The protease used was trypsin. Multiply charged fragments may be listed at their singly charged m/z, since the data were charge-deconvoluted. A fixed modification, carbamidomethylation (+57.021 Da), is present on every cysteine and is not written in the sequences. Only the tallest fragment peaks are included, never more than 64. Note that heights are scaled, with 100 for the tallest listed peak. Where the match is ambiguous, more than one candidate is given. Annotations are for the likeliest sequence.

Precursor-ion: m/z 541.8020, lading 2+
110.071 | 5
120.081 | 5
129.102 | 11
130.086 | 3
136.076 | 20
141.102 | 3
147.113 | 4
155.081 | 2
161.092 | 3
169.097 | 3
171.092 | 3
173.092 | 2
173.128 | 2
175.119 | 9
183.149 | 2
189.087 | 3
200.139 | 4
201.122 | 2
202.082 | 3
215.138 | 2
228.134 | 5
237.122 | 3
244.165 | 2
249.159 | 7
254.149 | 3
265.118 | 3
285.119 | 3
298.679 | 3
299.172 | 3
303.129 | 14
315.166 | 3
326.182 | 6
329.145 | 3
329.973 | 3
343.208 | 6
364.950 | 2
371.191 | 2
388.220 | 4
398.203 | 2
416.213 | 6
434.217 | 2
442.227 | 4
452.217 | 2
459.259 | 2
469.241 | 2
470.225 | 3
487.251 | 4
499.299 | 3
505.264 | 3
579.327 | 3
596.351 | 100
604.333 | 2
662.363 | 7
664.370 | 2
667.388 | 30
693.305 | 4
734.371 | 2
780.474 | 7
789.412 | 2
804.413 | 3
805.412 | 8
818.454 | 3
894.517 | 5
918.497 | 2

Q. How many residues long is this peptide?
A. Number of residues: 11.

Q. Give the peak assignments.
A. y1 at 175.119, y3 at 343.208, y5 at 499.299, y6 at 596.351, y6 2+ at 298.679, y7 at 667.388, y8 at 780.474, y9 at 894.517, b2 at 189.087, b3 at 303.129, b4 at 416.213, b5 at 487.251, y3-NH3 at 326.182, y6-NH3 at 579.327, b3-H2O at 285.119, b4-H2O at 398.203, b5-H2O at 469.241, b5-NH3 at 470.225, a2 at 161.092, a4 at 388.220, a5 at 459.259, internal AP-CO at 141.102, internal PG at 155.081, internal AP at 169.097, internal NL-CO at 200.139, internal SN at 202.082, internal NL at 228.134, internal PGV at 254.149, internal NLA at 299.172, internal SNL at 315.166

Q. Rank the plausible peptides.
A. TSNLAPGVPAR (prob. 0.99)